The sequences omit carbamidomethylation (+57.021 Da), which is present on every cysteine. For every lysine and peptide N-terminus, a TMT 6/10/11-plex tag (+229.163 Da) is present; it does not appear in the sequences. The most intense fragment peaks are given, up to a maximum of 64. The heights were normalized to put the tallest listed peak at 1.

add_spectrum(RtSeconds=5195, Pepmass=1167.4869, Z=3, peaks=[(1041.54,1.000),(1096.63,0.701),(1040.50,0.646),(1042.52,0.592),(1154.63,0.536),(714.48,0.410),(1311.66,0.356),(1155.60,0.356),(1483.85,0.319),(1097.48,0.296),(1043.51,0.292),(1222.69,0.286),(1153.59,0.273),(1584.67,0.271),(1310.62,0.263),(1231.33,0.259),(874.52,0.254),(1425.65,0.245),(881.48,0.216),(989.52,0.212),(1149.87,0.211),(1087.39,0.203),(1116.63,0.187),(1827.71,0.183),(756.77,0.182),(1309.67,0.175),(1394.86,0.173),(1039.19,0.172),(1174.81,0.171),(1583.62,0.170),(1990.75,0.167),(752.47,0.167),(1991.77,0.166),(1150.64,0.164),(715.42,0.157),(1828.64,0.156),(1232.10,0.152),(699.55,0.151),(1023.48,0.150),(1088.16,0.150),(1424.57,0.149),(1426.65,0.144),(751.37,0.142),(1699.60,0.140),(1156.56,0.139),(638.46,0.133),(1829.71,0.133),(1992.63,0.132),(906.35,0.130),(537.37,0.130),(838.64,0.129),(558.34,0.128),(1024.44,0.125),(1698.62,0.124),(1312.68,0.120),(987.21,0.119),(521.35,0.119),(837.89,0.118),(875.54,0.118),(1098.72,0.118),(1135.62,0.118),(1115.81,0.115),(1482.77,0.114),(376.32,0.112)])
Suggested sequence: VNDGVCDCCDGTDEYNSGVICEN(deam)TCK - tentative; or VN(deam)DGVCDCCDGTDEYNSGVICENTCK - speculative; or VNDGVCDCCDGTDEYN(deam)SGVICENTCK - speculative
Too few site-determining ions to place the modification firmly.
Fragment ions (best match): 376.32: y(1), 752.47: y(4), 881.48: y(5), 1041.54: y(6), 521.35: y(6)^2+, 1154.63: y(7), 699.55: y(10)^2+, 837.89: y(12)^2+, 1039.19: y(16)^2+, 1096.63: y(17)^2+, 558.34: b(3), 714.48: b(5), 874.52: b(6), 989.52: b(7), 1309.67: b(9), 1424.57: b(10), 1023.48: y(6)-H2O, 1310.62: y(9) or b(21)^2+, 715.42: b(5) M+1, 875.54: b(6) M+1, 1042.52: y(6) M+1, 1155.60: y(7) M+1

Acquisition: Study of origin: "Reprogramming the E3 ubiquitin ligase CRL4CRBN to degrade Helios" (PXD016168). In terms of species, the sample is from Homo sapiens. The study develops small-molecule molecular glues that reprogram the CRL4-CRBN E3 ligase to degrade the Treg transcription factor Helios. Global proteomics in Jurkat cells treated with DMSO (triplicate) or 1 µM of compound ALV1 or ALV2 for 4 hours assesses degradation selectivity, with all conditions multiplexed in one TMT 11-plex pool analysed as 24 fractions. Sample details: run type: fraction series; strain: Jurkat; material: cells; health: T-cell acute lymphoblastic leukemia cell line; time: 4 hours; tmt channels: vehicle (DMSO) x3, ALV1 1 µM, ALV2 1 µM; fraction: 23. Protein digestion was performed with trypsin. Fragmentation was carried out by CID, with Orbitrap Fusion Lumos as the instrument. Expect fragment mass errors of up to 0.5 m/z.